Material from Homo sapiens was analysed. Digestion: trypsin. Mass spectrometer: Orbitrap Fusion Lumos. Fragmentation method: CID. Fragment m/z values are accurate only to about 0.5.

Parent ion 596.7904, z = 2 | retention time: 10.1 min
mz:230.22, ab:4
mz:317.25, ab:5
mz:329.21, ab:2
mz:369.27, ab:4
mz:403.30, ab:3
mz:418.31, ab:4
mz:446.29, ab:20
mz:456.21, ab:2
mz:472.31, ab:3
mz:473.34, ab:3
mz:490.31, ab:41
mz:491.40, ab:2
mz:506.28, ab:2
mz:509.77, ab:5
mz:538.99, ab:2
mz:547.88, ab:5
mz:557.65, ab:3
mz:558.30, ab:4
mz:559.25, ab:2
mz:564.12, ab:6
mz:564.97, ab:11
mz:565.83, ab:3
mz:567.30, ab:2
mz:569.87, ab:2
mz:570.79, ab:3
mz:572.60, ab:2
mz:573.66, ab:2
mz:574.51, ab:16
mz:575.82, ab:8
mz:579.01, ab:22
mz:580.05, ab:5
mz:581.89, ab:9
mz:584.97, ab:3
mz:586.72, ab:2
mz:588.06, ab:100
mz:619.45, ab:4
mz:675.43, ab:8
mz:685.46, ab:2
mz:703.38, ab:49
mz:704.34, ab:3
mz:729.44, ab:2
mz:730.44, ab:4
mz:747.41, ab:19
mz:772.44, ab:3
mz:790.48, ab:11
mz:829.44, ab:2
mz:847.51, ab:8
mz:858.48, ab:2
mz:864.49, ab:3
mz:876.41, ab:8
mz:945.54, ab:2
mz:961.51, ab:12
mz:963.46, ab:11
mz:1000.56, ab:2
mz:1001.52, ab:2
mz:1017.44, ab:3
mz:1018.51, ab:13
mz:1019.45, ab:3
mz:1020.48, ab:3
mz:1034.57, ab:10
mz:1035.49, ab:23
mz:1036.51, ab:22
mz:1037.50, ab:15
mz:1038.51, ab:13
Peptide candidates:
1) (+229.16)-SEQESGNGR, probability 0.99
Calculated mass: 1191.5683 Da
Precursor error: -1.7 ppm
Share of listed intensity explained: 62%
Protein: Transformation/transcription domain-associated protein (TRRAP, Q9Y4A5)
Residues: 434-442
Measured neutral mass: 1191.566 Da
Residues whose order the peaks leave open: none
Annotated peaks: b1 = 317.25, y3-17 = 329.21, y4 = 403.30, a2 = 418.31, b2 = 446.29, y5-18 = 472.31, y5-17 = 473.34, y5 = 490.31, y5 13C = 491.40, b3 = 574.51, p-18^2+ = 588.06, y6 = 619.45, a4 = 675.43, b4-18 = 685.46, b4 = 703.38, b4 13C = 704.34, y7-18 = 729.44, y7-17 = 730.44, y7 = 747.41, b5-18 = 772.44, b5 = 790.48, b6-18 = 829.44, b6 = 847.51, y8-18 = 858.48, y8 = 876.41, b7 = 961.51, b8-18 = 1000.56, b8 = 1018.51, b8 13C = 1019.45